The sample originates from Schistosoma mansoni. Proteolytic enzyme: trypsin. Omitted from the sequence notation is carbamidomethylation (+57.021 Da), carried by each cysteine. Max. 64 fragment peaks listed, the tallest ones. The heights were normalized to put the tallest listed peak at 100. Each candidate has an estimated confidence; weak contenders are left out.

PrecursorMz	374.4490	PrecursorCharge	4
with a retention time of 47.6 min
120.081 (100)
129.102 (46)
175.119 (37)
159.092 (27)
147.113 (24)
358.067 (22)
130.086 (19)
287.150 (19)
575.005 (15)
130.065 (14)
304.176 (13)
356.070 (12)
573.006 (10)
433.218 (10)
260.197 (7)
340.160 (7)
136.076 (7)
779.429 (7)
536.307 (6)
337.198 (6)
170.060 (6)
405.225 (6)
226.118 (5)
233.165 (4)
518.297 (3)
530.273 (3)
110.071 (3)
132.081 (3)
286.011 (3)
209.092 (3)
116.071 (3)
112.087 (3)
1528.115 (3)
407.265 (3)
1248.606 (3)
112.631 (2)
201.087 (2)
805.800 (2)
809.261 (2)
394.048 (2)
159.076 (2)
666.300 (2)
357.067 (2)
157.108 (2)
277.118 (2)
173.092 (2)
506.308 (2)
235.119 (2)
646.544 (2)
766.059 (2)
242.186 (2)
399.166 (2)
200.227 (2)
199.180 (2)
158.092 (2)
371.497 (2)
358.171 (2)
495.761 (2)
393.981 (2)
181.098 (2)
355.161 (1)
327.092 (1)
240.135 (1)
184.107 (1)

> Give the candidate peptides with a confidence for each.
FREPWDKEFLK (99%)

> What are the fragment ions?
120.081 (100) [imm. F]
129.102 (46) [y1-H2O]
175.119 (37) [?]
159.092 (27) [imm. W]
147.113 (24) [y1]
358.067 (22) [?]
130.086 (19) [y1-NH3]
287.150 (19) [b2-NH3]
575.005 (15) [?]
130.065 (14) [?]
304.176 (13) [b2]
356.070 (12) [?]
573.006 (10) [?]
433.218 (10) [b3]
260.197 (7) [y2]
340.160 (7) [?]
136.076 (7) [?]
779.429 (7) [y6]
536.307 (6) [y4]
337.198 (6) [?]
170.060 (6) [?]
405.225 (6) [a3]
226.118 (5) [?]
233.165 (4) [?]
518.297 (3) [y4-H2O]
530.273 (3) [b4]
110.071 (3) [?]
132.081 (3) [?]
286.011 (3) [?]
209.092 (3) [?]
116.071 (3) [?]
112.087 (3) [imm. R-NH3]
1528.115 (3) [?]
407.265 (3) [y3]
1248.606 (3) [?]
112.631 (2) [?]
201.087 (2) [?]
805.800 (2) [?]
809.261 (2) [?]
394.048 (2) [?]
159.076 (2) [?]
666.300 (2) [?]
357.067 (2) [?]
157.108 (2) [?]
277.118 (2) [EF internal]
173.092 (2) [?]
506.308 (2) [?]
235.119 (2) [?]
646.544 (2) [?]
766.059 (2) [?]
242.186 (2) [y2-H2O]
399.166 (2) [PWD internal]
200.227 (2) [?]
199.180 (2) [?]
158.092 (2) [?]
371.497 (2) [?]
358.171 (2) [?]
495.761 (2) [?]
393.981 (2) [?]
181.098 (2) [?]
355.161 (1) [?]
327.092 (1) [?]
240.135 (1) [?]
184.107 (1) [?]

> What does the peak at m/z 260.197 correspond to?
The identity of the m/z 260.197 peak is y2: the last 2 residues (LK), charge 1+.